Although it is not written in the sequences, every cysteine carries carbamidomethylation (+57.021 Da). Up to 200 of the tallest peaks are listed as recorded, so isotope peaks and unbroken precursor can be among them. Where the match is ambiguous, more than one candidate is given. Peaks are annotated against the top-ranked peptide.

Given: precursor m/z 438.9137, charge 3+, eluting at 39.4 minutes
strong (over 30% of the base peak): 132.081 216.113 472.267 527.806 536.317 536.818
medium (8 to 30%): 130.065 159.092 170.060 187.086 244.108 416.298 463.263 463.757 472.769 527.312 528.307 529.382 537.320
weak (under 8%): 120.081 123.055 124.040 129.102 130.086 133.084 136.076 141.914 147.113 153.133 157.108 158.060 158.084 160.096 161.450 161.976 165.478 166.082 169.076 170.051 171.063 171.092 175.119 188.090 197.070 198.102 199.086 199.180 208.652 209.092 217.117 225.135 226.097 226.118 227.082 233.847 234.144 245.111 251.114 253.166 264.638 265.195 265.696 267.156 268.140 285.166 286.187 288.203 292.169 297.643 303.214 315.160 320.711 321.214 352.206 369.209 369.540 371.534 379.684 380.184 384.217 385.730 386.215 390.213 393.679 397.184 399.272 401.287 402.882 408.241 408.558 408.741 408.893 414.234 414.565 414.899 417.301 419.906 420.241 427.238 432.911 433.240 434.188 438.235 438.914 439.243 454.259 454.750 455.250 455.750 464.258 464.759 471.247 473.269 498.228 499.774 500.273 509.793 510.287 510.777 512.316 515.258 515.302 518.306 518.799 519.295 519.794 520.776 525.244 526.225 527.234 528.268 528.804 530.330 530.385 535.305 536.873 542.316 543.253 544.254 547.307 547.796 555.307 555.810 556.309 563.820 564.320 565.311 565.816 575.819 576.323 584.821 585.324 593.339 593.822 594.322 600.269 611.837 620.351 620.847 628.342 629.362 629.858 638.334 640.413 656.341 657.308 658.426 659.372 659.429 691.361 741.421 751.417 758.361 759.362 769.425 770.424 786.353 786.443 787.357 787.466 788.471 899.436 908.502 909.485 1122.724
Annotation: 129.102 y1-H2O, 130.086 y1-NH3, 147.113 y1, 159.092 immonium W, 160.096 immonium W isotope, 208.652 y3 2+, 216.113 a2, 217.117 a2 isotope, 226.097 b2-H2O, 244.108 b2, 245.111 b2 isotope, 264.638 b4 2+, 265.195 y4 2+, 265.696 y4 2+ isotope, 285.166 int QR, 286.187 y2-NH3, 303.214 y2, 320.711 y5-H2O 2+, 321.214 y5-H2O 2+ isotope, 393.679 b6 2+, 399.272 y3-NH3, 416.298 y3, 417.301 y3 isotope, 419.906 y9 3+, 420.241 y9 3+ isotope, 432.911 parent-H2O 3+, 433.240 parent-NH3 3+, 438.914 parent 3+, 471.247 int WQR, 500.273 a4, 512.316 int EILR, 527.312 y8-H2O 2+, 527.806 y8-NH3 2+, 528.268 b4, 528.307 y8-NH3 2+ isotope, 528.804 y8-NH3 2+ 2nd isotope, 529.382 y4, 530.385 y4 isotope, 536.317 y8 2+, 536.818 y8 2+ isotope, 537.320 y8 2+ 2nd isotope, 543.253 int QREE, 544.254 int QREE isotope, 620.351 y9-H2O 2+, 620.847 y9-NH3 2+, 629.362 y9 2+, 629.858 y9 2+ isotope, 640.413 y5-H2O, 657.308 b5, 658.426 y5, 659.429 y5 isotope, 758.361 a6, 759.362 a6 isotope, 786.353 b6, 787.357 b6 isotope, 787.466 y6, 788.471 y6 isotope, 899.436 b7
Proposed peptide: GWQREEILRK (confidence 99%)
Mods: none; Elemental formula: C58H95N19O16; Source protein: Methyl-CpG-binding domain protein 3 isoform X1 (LOC113503588, A0A7E5WKY0); Protein positions: 21-30; Stretches of unproven order: Q3-R4

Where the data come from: Organism(s): Trichoplusia ni. Recorded for this sample: strain: High Five cells; material: purified recombinant human UBR4/KCMF1/CALM1 complex with copurified insect proteins; extract: HisTrap affinity and size-exclusion purification. Digestion was done with trypsin. Note that the data were acquired on Orbitrap Exploris 480 with HCD fragmentation.